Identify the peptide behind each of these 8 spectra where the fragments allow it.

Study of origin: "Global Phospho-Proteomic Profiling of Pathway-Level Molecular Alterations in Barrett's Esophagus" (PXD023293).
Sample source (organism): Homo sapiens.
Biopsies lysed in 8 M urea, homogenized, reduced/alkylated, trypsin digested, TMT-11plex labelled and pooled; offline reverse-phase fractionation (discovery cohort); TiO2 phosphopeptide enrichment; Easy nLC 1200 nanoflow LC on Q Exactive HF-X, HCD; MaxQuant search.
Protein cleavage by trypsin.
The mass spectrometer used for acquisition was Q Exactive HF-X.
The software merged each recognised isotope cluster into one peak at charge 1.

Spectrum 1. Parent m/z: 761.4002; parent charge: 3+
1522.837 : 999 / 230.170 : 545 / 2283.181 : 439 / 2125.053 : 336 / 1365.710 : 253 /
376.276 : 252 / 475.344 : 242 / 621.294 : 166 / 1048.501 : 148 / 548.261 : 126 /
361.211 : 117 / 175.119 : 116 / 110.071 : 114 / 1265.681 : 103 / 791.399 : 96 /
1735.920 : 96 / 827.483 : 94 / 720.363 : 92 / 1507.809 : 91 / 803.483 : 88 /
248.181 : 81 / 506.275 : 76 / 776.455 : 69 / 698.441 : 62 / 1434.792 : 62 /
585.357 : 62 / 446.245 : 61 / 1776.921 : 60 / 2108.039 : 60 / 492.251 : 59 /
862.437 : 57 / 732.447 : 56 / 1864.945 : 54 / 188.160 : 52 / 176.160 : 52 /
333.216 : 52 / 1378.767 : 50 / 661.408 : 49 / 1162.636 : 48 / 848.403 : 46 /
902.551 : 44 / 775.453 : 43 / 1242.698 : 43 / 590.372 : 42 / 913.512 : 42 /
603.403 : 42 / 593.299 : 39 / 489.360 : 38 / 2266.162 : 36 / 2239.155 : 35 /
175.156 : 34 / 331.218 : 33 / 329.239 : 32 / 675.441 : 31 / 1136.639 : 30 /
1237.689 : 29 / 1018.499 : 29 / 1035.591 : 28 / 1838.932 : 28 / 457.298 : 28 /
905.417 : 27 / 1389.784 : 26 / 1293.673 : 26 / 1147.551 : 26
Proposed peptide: [TMT6plex]-TC[Carbamidomethyl]EIDALK[TMT6plex]GTNDSLMR
Reliability: moderate, 70%
Next best: none
Fragment assignments:
| m/z | ion |
|---|---|
| 175.119 | y1+ |
| 230.170 | intact tag |
| 331.218 | b1+ |
| 506.275 | y4+ |
| 848.403 | b5+ |
| 1389.784 | b8+ |
| 1434.792 | y11+ |
| 1776.921 | b12+ |

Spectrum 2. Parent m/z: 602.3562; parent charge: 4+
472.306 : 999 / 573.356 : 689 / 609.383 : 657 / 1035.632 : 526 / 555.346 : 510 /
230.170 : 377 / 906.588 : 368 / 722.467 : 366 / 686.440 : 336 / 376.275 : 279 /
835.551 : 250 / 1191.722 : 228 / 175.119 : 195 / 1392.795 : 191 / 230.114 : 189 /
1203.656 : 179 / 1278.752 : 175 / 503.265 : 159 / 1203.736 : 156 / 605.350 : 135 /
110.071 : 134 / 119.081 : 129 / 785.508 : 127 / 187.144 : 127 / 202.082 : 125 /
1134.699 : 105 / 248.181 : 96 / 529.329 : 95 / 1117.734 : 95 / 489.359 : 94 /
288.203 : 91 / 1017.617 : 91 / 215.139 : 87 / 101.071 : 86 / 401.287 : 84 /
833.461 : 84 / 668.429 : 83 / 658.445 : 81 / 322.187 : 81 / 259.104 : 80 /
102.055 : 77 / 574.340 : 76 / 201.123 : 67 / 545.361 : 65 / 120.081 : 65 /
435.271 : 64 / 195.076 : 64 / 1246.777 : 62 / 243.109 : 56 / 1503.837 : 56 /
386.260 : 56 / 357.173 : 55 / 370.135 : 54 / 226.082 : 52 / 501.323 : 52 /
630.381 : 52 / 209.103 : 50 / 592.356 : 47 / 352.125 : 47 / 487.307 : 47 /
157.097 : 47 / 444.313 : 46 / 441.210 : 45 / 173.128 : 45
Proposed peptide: NK[TMT6plex]TLVTQNSGVEALIHAILR
Reliability: very strong, 98%
Next best: none
Matched intensity: 78%; Organism: Homo sapiens; Residues the ladder does not order: N1-K2, T6-Q7, H16-A17
Fragment assignments:
| m/z | ion |
|---|---|
| 101.071 | Imm-Q |
| 102.055 | Imm-E |
| 110.071 | Imm-H |
| 157.097 | GV internal |
| 173.128 | VT-CO internal |
| 175.119 | y1+ |
| 187.144 | TL-CO internal |
| 201.123 | VT internal |
| 202.082 | NS internal |
| 209.103 | HA internal |
| 215.139 | TL internal |
| 230.114 | TQ internal |
| 230.170 | intact tag |
| 243.109 | QN internal |
| 259.104 | NSG internal |
| 288.203 | y2+ |
| 322.187 | IHA internal |
| 401.287 | y3+ |
| 435.271 | b6-NH3++ |
| 444.313 | a2+ |
| 472.306 | b2+ |
| 545.361 | a3+ |
| 555.346 | b3-H2O+ |
| 573.356 | b3+ |
| 592.356 | y5-NH3+ |
| 609.383 | y5+ |
| 658.445 | a4+ |
| 668.429 | b4-H2O+ |
| 686.440 | b4+ |
| 722.467 | y6+ |
| 785.508 | b5+ |
| 835.551 | y7+ |
| 906.588 | y8+ |
| 1017.617 | y9-H2O+ |
| 1035.632 | y9+ |
| 1134.699 | y10+ |
| 1191.722 | y11+ |
| 1278.752 | y12+ |
| 1392.795 | y13+ |
| 1503.837 | y14-NH3+ |

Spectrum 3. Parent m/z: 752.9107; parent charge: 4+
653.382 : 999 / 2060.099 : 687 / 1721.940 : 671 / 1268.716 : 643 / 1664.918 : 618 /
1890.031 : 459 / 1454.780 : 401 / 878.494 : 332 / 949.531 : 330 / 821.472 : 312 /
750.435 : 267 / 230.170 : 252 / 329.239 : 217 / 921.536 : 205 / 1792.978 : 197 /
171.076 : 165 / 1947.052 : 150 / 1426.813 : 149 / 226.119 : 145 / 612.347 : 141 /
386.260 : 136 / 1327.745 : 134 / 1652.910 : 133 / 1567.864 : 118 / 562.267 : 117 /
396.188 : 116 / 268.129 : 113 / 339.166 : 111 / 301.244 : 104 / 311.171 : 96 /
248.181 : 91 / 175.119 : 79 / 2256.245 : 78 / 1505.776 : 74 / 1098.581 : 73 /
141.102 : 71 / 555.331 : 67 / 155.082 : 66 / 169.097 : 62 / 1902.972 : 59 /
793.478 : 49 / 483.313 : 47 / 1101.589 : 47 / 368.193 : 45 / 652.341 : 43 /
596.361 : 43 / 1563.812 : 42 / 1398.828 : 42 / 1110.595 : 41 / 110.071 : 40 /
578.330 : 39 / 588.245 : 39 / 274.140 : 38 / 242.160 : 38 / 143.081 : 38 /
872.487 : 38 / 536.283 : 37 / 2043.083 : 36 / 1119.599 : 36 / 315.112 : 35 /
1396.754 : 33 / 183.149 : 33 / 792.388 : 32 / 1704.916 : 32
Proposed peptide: [TMT6plex]-VGPP[Oxidation]GPAGAP[Oxidation]GPAGPLGEP[Oxidation]GK[TMT6plex]EGPP[Oxidation]GLR
Reliability: moderate, 70%
Next best: none
Fragment assignments:
| m/z | ion |
|---|---|
| 141.102 | PA-CO internal |
| 143.081 | P[Oxidation]G-CO internal |
| 155.082 | GP internal |
| 169.097 | PA internal |
| 171.076 | P[Oxidation]G internal |
| 175.119 | y1+ |
| 226.119 | GPA internal |
| 230.170 | intact tag |
| 268.129 | GPP[Oxidation] internal |
| 301.244 | a1+ |
| 329.239 | b1+ |
| 339.166 | P[Oxidation]GPA internal |
| 386.260 | b2+ |
| 396.188 | P[Oxidation]GPAG internal |
| 483.313 | b3+ |
| 555.331 | y5+ |
| 596.361 | b4+ |
| 612.347 | y6+ |
| 653.382 | b5+ |
| 750.435 | b6+ |
| 793.478 | a7+ |
| 821.472 | b7+ |
| 878.494 | b8+ |
| 921.536 | a9+ |
| 949.531 | b9+ |
| 1101.589 | b11-H2O+ |
| 1119.599 | b11+ |
| 1268.716 | y10+ |
| 1454.780 | y12+ |
| 1567.864 | y13+ |
| 1664.918 | y14+ |
| 1704.916 | y15-NH3+ |
| 1721.940 | y15+ |
| 1792.978 | y16+ |
| 1890.031 | y17+ |
| 1947.052 | y18+ |
| 2043.083 | y19-NH3+ |
| 2060.099 | y19+ |

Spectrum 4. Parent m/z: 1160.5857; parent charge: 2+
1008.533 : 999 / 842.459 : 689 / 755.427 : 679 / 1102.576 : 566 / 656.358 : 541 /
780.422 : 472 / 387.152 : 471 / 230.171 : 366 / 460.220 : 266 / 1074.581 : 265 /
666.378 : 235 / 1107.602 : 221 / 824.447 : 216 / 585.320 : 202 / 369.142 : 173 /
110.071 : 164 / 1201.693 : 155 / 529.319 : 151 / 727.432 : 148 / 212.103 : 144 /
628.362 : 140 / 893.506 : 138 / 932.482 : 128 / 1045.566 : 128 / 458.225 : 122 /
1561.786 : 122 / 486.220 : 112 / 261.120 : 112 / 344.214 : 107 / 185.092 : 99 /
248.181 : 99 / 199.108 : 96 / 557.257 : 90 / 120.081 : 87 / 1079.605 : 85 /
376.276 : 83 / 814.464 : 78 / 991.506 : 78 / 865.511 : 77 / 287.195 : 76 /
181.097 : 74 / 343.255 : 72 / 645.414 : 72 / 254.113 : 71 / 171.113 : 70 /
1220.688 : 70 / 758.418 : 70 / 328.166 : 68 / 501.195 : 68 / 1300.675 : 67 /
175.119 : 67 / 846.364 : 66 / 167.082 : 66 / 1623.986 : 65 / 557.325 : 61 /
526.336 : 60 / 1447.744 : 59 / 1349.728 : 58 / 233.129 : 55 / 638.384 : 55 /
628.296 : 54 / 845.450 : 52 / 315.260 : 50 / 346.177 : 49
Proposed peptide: [TMT6plex]-GGPGSAVSPYPTFNPSSDVAAL
Reliability: strong, 90%
Next best: none
Matched intensity: 53%; Organism: Homo sapiens; Residues the ladder does not order: P3-S5, P9-Y10, P11-T12, P15-L22
Fragment assignments:
| m/z | ion |
|---|---|
| 120.081 | Imm-F |
| 212.103 | GPG internal |
| 230.171 | intact tag |
| 287.195 | b1+ |
| 328.166 | PTF-H2O internal |
| 344.214 | b2+ |
| 346.177 | PTF internal |
| 387.152 | PSSD internal |
| 460.220 | PTFN internal |
| 486.220 | PSSDV internal |
| 557.257 | PSSDVA internal |
| 557.325 | a5+ |
| 585.320 | b5+ |
| 628.362 | a6+ |
| 656.358 | b6+ |
| 727.432 | a7+ |
| 755.427 | b7+ |
| 814.464 | a8+ |
| 824.447 | b8-H2O+ |
| 842.459 | b8+ |
| 1074.581 | a10+ |
| 1102.576 | b10+ |
| 1300.675 | b12+ |
| 1447.744 | b13+ |
| 1561.786 | b14+ |

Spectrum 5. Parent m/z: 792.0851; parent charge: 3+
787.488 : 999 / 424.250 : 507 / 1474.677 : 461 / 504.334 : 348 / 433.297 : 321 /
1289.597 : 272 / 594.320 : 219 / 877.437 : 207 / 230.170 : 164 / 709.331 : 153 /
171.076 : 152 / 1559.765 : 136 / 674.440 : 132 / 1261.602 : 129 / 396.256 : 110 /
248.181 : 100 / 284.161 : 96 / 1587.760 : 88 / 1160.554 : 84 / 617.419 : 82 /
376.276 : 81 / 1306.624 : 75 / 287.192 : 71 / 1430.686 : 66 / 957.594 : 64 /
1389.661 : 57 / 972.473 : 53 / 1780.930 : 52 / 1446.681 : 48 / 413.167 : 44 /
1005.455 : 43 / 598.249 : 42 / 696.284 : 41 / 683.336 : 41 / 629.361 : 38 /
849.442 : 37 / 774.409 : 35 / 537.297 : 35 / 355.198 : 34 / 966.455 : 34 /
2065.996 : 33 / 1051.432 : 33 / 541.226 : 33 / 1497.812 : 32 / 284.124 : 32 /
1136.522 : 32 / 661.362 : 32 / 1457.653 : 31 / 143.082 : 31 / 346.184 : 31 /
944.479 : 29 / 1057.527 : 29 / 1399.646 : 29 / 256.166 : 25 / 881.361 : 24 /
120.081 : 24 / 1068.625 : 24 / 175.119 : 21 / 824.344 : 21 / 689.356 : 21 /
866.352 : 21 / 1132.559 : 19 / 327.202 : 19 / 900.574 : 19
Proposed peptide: [TMT6plex]-GHP[Oxidation]GP[Oxidation]P[Oxidation]GP[Oxidation]P[Oxidation]GEQGLP[Oxidation]GLAGK[TMT6plex]
Reliability: moderate, 75%
Next best: none
Fragment assignments:
| m/z | ion |
|---|---|
| 143.082 | P[Oxidation]G-CO internal |
| 171.076 | P[Oxidation]G internal |
| 230.170 | intact tag |
| 284.124 | P[Oxidation]GP[Oxidation] internal |
| 284.161 | GLP[Oxidation] internal |
| 287.192 | b1+ |
| 355.198 | P[Oxidation]GLA internal |
| 376.276 | y1+ |
| 396.256 | a2+ |
| 413.167 | P[Oxidation]P[Oxidation]GE internal |
| 424.250 | b2+ |
| 433.297 | y2+ |
| 504.334 | y3+ |
| 537.297 | b3+ |
| 541.226 | P[Oxidation]P[Oxidation]GEQ internal |
| 594.320 | b4+ |
| 598.249 | P[Oxidation]P[Oxidation]GEQG internal |
| 617.419 | y4+ |
| 674.440 | y5+ |
| 689.356 | b5-H2O+ |
| 709.331 | b12++ |
| 787.488 | y6+ |
| 849.442 | a7+ |
| 877.437 | b7+ |
| 900.574 | y7+ |
| 957.594 | y8+ |
| 972.473 | b8-H2O+ |
| 1068.625 | y9-NH3+ |
| 1132.559 | a10+ |
| 1160.554 | b10+ |
| 1261.602 | a11+ |
| 1289.597 | b11+ |
| 1399.646 | b12-H2O+ |
| 1446.681 | a13+ |
| 1457.653 | b13-NH3+ |
| 1474.677 | b13+ |
| 1497.812 | y13+ |
| 1559.765 | a14+ |
| 1587.760 | b14+ |
| 1780.930 | y16+ |

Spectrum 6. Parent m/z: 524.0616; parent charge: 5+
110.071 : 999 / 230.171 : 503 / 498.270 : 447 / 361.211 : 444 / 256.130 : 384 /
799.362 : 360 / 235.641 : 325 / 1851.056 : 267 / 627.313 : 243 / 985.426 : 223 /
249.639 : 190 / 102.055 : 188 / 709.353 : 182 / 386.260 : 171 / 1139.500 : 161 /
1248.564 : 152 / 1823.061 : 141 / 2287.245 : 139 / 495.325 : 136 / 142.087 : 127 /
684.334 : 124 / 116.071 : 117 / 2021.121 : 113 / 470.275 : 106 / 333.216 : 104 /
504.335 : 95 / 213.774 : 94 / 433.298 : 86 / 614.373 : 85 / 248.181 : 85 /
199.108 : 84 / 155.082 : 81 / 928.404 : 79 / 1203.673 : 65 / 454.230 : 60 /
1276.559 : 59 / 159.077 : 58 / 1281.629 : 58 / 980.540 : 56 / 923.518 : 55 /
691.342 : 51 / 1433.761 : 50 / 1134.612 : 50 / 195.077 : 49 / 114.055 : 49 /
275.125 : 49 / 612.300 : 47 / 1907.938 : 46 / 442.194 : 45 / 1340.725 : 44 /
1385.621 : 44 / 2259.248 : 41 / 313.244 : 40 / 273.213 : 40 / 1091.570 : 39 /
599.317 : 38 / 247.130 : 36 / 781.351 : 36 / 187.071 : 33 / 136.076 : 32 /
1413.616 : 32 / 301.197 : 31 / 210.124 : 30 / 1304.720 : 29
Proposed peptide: [TMT6plex]-MHEGDEGPGHHHK[TMT6plex]PGLGEGT[Dehydrated]P
Reliability: moderate, 75%
Next best: [TMT6plex]-MHEGDEGPGHHHK[TMT6plex]PGLGE[Dehydrated]GTP, very weak, 10%
Localization is not certain.
Organism: Homo sapiens
Fragment assignments for the first candidate:
| m/z | ion |
|---|---|
| 102.055 | Imm-E |
| 110.071 | Imm-H |
| 116.071 | y1+ |
| 155.082 | GP internal |
| 159.077 | EG-CO internal |
| 187.071 | EG internal |
| 199.108 | y2+ |
| 230.171 | intact tag |
| 247.130 | HH-CO internal |
| 249.639 | b2++ |
| 256.130 | y3+ |
| 275.125 | HH internal |
| 333.216 | a1+ |
| 361.211 | b1+ |
| 442.194 | y5+ |
| 454.230 | PGLGE internal |
| 470.275 | a2+ |
| 495.325 | HK[TMT6plex] internal |
| 498.270 | b2+ |
| 599.317 | a3+ |
| 612.300 | y7+ |
| 627.313 | b3+ |
| 684.334 | b4+ |
| 691.342 | y8-H2O+ |
| 709.353 | y8+ |
| 781.351 | b5-H2O+ |
| 799.362 | b5+ |
| 923.518 | PGHHHK[TMT6plex] internal |
| 928.404 | b6+ |
| 985.426 | b7+ |
| 1139.500 | b9+ |
| 1203.673 | y10+ |
| 1248.564 | a10+ |
| 1276.559 | b10+ |
| 1340.725 | y11+ |
| 1385.621 | a11+ |
| 1413.616 | b11+ |
| 1907.938 | b13+ |

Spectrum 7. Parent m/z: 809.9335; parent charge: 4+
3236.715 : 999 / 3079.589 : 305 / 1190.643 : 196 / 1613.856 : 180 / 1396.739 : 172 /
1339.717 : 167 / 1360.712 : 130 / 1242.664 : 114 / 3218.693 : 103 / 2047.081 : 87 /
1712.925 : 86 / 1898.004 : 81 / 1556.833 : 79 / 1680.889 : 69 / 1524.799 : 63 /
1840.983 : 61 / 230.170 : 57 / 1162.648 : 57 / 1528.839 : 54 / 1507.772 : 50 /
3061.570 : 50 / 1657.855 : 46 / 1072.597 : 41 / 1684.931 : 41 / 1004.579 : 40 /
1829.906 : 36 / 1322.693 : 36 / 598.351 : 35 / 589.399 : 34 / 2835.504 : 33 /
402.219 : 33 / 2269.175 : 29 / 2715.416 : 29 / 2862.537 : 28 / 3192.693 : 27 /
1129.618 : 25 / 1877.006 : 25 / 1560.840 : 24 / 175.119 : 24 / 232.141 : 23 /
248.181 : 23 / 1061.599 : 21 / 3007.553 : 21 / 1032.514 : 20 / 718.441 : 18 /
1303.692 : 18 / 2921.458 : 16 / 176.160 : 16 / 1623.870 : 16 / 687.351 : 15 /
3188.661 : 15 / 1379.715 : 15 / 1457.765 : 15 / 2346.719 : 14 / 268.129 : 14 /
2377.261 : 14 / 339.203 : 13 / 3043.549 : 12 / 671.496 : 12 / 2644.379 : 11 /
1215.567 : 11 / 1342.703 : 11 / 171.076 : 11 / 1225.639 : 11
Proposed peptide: unassigned

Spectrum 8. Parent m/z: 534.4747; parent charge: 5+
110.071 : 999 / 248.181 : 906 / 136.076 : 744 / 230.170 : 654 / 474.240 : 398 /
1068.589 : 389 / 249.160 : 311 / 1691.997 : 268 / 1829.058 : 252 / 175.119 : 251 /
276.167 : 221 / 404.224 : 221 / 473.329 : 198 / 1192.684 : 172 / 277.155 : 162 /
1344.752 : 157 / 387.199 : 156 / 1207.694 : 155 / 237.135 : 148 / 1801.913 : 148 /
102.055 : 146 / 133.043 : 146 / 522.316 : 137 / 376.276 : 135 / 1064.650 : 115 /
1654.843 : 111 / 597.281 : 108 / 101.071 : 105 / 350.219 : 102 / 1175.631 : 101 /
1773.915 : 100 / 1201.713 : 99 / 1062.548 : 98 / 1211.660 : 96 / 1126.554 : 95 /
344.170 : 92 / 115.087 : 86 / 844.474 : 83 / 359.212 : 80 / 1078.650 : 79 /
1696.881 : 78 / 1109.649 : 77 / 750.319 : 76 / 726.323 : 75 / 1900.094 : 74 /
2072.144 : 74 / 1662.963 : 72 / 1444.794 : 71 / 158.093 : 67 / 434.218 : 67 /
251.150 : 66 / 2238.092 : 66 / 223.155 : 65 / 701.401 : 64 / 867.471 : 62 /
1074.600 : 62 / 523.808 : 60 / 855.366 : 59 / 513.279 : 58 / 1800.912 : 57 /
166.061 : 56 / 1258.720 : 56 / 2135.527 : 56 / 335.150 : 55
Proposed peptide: YIVHLGQHNLQK[TMT6plex]EEGC[Carbamidomethyl]EQTR
Reliability: strong, 90%
Next best: none
Matched intensity: 44%; Organism: Homo sapiens; Residues the ladder does not order: Y1-I2, V3-H4, L5-N9, Q11-E14, G15-E17
Fragment assignments:
| m/z | ion |
|---|---|
| 101.071 | Imm-Q |
| 102.055 | Imm-E |
| 110.071 | Imm-H |
| 133.043 | Imm-C(cam) |
| 136.076 | Imm-Y |
| 158.093 | y1-NH3+ |
| 175.119 | y1+ |
| 230.170 | intact tag |
| 249.160 | a2+ |
| 276.167 | y2+ |
| 277.155 | b2+ |
| 350.219 | IVH internal |
| 387.199 | y3-NH3+ |
| 404.224 | y3+ |
| 513.279 | b4+ |
| 750.319 | y6+ |
| 1062.548 | b9+ |
| 1175.631 | b10+ |